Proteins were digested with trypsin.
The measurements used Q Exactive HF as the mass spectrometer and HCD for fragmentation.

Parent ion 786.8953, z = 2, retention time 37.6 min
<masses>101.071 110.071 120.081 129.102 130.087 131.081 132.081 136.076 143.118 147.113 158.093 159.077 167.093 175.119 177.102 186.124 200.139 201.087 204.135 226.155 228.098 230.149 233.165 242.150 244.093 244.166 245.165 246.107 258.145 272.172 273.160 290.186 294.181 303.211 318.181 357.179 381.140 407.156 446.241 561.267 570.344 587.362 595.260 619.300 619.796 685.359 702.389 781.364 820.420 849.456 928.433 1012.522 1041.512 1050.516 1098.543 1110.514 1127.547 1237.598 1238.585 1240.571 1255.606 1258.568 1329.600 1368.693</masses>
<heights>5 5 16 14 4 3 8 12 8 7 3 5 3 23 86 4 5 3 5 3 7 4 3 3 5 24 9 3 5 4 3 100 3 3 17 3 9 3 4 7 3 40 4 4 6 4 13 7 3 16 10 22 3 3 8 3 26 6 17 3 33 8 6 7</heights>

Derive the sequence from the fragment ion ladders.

At charge 2+, a precursor m/z of 786.8953 gives a neutral mass of 1571.776 Da.

y series from the C-terminal end, starting value H2O + H+ (19.018):
y1 175.119: +156.101 = R
y2 303.211: +128.092 = K
y? 587.362: +284.151 = a gap, perhaps Q + R
y? 702.389: +115.027 = D
y? 849.456: +147.067 = F
y? 1012.522: +163.066 = Y
y? 1127.547: +115.025 = D
y? 1255.606: +128.059 = Q
y? 1368.693: +113.087 = L/I
The last y ion falls 204.09 short of MH+, which corresponds to F with the terminal +57.02

Beginning at a proton (1.007), read the b ions from the N-terminus:
b? 318.181: +317.174 = a gap that this step does not resolve
b? 446.241: +128.060 = Q
b? 561.267: +115.026 = D

Sequence with mass gaps: [Carbamidomethyl]-FLQDYFD<284.151>KR. Read L as L or I.

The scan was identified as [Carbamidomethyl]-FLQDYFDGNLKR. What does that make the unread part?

- GNL: calculated 284.148, observed 284.151
Peptide mass: 1571.773 Da (calculated).

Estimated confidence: high, 85%
Ions assigned: 101.071 [immonium Q]; 120.081 [immonium F]; 136.076 [immonium Y]; 158.093 [y1-NH3]; 175.119 [y1]; 177.102 [a1]; 242.150 [internal LQ]; 244.093 [internal QD]; 290.186 [a2]; 303.211 [y2]; 318.181 [b2]; 357.179 [internal LQD]; 407.156 [internal QDY]; 446.241 [b3]; 561.267 [b4]; 587.362 [y5]; 619.300 [y10-H2O(2+)]; 619.796 [y10-NH3(2+)]; 685.359 [y6-NH3]; 702.389 [y6]; 849.456 [y7]; 1012.522 [y8]; 1110.514 [y9-NH3]; 1127.547 [y9]; 1237.598 [y10-H2O]; 1238.585 [y10-NH3]; 1255.606 [y10]; 1368.693 [y11]